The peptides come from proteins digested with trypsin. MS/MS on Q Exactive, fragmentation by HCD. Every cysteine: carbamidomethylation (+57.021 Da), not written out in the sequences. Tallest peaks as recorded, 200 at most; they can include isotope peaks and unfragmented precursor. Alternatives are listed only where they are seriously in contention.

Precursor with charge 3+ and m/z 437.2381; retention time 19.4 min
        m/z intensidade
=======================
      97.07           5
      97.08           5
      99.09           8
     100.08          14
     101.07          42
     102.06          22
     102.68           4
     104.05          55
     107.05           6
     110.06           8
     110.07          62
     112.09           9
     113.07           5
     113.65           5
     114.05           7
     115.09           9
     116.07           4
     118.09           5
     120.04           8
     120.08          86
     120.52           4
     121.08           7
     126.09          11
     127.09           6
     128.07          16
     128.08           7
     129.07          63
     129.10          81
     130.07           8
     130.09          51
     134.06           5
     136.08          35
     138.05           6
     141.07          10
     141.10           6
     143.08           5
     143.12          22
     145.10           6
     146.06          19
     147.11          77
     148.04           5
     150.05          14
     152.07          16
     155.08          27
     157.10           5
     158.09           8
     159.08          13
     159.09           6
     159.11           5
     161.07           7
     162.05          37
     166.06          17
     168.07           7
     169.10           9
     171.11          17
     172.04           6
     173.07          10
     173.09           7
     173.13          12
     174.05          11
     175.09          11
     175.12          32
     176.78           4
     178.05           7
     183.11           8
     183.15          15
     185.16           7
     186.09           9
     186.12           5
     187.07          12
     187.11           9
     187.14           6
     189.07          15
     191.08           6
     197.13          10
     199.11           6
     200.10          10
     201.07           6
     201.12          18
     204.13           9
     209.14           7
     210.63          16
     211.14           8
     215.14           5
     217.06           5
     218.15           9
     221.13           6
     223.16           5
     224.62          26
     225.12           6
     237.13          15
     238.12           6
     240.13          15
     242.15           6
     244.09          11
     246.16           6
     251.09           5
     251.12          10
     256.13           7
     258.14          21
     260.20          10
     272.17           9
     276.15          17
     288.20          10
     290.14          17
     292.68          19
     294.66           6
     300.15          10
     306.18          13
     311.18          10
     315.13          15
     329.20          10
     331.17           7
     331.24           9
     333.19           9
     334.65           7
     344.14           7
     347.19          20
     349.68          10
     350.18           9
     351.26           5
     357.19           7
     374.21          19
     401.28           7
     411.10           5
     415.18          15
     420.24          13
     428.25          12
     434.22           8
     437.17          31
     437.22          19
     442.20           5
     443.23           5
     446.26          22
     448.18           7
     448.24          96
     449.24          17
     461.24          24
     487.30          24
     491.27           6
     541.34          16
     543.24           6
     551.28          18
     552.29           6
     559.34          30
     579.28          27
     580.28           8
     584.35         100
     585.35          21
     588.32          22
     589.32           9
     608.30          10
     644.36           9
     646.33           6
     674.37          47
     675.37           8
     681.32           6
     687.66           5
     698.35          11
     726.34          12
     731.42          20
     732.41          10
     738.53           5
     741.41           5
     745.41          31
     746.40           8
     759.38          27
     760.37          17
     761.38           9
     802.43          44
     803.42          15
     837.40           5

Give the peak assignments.
175.12,y1
246.16,y2
374.21,y3
487.30,y4
584.35,y5
292.68,y5 2+
731.42,y6
311.18,b3
448.24,b4
224.62,b4 2+
579.28,b5
290.14,b5 2+
726.34,b6
158.09,y1-NH3
357.19,y3-NH3
237.13,b2-NH3
551.28,a5
698.35,a6
101.07,immonium Q
104.05,immonium M
110.07,immonium H
112.09,immonium R-NH3
120.08,immonium F
121.08,immonium F M+1
225.12,b4 2+ M+1
449.24,b4 M+1
552.29,a5 M+1
580.28,b5 M+1
585.35,y5 M+1

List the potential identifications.
RPGHMFPLQAR, 99%

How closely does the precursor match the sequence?
The deviation from the calculated m/z of 437.2364 is +3.9 ppm.

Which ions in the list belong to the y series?
y1, y2, y3, y4, y5 and y6.

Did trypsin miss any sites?
None.